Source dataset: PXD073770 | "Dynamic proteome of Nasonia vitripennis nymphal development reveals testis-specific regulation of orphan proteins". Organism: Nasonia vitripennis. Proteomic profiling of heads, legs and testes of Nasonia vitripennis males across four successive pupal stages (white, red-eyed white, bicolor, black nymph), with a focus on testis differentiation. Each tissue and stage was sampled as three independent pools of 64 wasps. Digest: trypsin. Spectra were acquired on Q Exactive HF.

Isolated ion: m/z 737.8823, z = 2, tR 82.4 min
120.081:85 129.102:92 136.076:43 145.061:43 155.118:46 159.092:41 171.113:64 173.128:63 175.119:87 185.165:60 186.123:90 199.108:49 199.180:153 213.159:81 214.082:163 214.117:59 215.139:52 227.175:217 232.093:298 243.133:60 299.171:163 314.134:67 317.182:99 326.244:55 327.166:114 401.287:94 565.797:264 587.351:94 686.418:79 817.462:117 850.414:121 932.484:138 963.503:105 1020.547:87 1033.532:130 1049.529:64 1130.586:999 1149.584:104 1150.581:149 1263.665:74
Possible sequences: {"SGSIPTDMVADILR": "99%"}
PTMs: none; Molecular formula: C62H107N17O22S; Error: +0.2 ppm; Share of listed intensity explained: 64%; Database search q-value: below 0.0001; Source protein: EF-hand domain-containing protein (100115710, A0A7M7LME7); Position in protein: 32-45; Measured neutral mass: 1473.750 Da; Order not shown by the fragments: S1-G2, A10-D11
Peak identities: 145.061 b2; 171.113 int(VA); 175.119 y1; 199.108 int(PT); 199.180 int(IL-CO); 214.082 b3-H2O; 227.175 int(IL); 232.093 b3; 314.134 int(PTD); 327.166 b4-H2O; 401.287 y3; 565.797 y10 2+; 587.351 y5; 686.418 y6; 817.462 y7; 932.484 y8; 1033.532 y9; 1130.586 y10